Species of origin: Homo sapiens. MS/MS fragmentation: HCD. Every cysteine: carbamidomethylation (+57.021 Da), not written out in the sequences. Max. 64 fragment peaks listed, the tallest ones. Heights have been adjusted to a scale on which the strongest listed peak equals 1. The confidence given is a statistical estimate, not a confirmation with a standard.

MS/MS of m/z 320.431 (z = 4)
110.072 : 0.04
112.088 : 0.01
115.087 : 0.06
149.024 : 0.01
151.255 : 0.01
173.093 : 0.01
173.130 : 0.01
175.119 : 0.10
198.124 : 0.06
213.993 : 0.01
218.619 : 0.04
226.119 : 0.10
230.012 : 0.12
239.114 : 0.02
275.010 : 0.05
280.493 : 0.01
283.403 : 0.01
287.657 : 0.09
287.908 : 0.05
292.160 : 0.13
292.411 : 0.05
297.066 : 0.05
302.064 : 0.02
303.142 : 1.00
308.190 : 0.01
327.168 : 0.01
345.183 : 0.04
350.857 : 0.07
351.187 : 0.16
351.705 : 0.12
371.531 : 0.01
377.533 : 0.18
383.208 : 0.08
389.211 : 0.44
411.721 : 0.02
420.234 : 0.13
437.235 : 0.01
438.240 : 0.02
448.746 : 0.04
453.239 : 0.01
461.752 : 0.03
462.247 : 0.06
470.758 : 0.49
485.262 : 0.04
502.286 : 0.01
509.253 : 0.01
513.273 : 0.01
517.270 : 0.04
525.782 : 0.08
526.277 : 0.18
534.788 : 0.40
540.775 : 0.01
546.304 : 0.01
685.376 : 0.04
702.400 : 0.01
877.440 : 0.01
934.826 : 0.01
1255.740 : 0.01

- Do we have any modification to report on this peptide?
  None to report.

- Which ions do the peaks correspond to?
  175.119 [y1 +R]; 502.286 [y4 +GNR]; 308.190 [y5²⁺ +L]; 702.400 [y6 +S]; 351.705 [y6²⁺]; 420.234 [y7²⁺ +H]; 280.493 [y7³⁺]; 470.758 [y8²⁺ +T]; 534.788 [y9²⁺ +Q]; 292.160 [y10⁴⁺ +P]; 485.262 [y4-NH3]; 685.376 [y6-NH3]; 411.721 [y7-NH3²⁺]; 461.752 [y8-H2O²⁺]; 462.247 [y8-NH3²⁺]; 525.782 [y9-H2O²⁺]; 526.277 [y9-NH3²⁺]; 198.124 [internal PQ-CO]; 226.119 [internal PQ]; 239.114 [internal TH]; 327.168 [internal PQT]; 110.072 [immonium H]; 112.088 [immonium R-NH3]; 292.411 [y10⁴⁺ isotope]

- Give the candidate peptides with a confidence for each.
  LPQTHSLGNRR
Posterior probability: 0.99